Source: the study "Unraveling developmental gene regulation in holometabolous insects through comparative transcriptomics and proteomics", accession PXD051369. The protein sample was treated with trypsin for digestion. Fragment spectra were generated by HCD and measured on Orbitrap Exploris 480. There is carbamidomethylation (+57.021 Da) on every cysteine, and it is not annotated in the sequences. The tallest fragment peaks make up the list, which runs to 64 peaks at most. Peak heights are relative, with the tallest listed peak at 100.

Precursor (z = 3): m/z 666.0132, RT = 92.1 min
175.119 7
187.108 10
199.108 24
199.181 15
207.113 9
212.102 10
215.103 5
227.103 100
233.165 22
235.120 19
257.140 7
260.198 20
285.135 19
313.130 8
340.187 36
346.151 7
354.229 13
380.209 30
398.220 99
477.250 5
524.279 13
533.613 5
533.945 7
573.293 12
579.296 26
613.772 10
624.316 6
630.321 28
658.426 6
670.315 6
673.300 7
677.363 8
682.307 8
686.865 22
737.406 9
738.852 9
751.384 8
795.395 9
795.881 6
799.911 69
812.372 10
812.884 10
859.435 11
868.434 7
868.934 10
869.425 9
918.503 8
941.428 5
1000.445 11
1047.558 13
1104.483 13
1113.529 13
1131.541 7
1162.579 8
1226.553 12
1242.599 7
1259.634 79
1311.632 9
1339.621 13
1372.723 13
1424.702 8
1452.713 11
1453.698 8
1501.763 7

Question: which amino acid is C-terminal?
K, that is, lysine.

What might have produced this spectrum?
1. LFHPELPDEMEREILK: very high

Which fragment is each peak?
mz,ion
260.198,y2
658.426,y5
918.503,y7
1047.558,y8
524.279,y8(2+)
1162.579,y9
1259.634,y10
630.321,y10(2+)
1372.723,y11
686.865,y11(2+)
1501.763,y12
751.384,y12(2+)
799.911,y13(2+)
533.613,y13(3+)
868.434,y14(2+)
579.296,y14(3+)
398.220,b3
624.316,b5
737.406,b6
812.372,b13(2+)
1242.599,y10-NH3
859.435,y14-H2O(2+)
380.209,b3-H2O
738.852,b12-H2O(2+)
233.165,a2
199.108,int(PE-CO)
227.103,int(PE)
235.120,int(HP)
257.140,int(FH-CO)
285.135,int(FH)
340.187,int(PEL)
477.250,int(HPEL)
533.945,y13(3+) isotope
868.934,y14(2+) isotope